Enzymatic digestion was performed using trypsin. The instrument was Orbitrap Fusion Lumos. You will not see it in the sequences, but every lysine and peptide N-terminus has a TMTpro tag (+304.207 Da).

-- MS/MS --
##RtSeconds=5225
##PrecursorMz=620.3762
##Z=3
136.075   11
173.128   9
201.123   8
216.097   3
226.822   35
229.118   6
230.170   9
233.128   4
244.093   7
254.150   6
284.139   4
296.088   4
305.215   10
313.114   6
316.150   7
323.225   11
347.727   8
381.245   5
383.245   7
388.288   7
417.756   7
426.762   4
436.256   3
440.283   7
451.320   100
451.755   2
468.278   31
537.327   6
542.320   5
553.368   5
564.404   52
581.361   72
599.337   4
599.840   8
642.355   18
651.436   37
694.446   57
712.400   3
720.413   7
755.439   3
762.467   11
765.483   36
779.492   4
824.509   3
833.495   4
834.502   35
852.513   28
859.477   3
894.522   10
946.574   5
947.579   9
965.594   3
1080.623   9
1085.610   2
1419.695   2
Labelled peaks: y1+ +K (451.320) | y2+ +L (564.404) | y3+ +S (651.436) | y4+ +Q (779.492) | y5+ +D (894.522) | b1+ +Y (468.278) | b2+ +L (581.361) | b3+ +L (694.446) | b4+ +A (765.483) | b5+ +S (852.513) | b6+ +L (965.594) | b7+ +D (1080.623) | y4-NH3+ (762.467) | y4-H2O++ (381.245) | b5-H2O+ (834.502) | b6-H2O+ (947.579) | a1+ (440.283) | a2+ (553.368) | int. SL-CO (173.128) | int. SL (201.123) | int. QS (216.097) | int. LD (229.118) | int. DQ (244.093) | int. SLD (316.150) | imm Y (136.075) | whole tag (305.215)
Match: YLLASLDQSLK (75%); alternatively YLIASLDQSLK (25%)
These differ only by I and L, which have the same mass.
Observed mass: 1858.107 Da